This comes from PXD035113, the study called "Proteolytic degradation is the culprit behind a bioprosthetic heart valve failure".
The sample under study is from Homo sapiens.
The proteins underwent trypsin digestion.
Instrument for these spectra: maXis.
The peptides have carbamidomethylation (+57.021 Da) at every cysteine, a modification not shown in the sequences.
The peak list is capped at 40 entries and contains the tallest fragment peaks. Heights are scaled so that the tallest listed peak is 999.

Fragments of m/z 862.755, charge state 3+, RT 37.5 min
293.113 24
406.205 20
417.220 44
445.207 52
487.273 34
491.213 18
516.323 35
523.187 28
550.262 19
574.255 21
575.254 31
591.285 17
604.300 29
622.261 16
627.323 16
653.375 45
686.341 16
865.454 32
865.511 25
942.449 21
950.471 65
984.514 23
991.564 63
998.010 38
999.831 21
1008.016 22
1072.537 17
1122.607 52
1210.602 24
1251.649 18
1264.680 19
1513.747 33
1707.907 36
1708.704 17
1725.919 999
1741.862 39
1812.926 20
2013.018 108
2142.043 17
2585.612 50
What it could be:
* (-17.03)-QGLYELSASNFELHVAQGDHFIK	90%
Formula: C118H172N30O36
Bond coverage: 6 of 22
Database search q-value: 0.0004
Protein: Thioredoxin domain-containing protein 5 (TXNDC5, Q8NBS9)
Location: 189-211
Taxon: Homo sapiens
Fragment annotation: b4 = 445.207, b5 = 574.255, y17++ = 950.471, y18-H2O++ = 998.010, y11 = 1264.680, y15 = 1741.862, y16 = 1812.926, y18 = 2013.018, y19 = 2142.043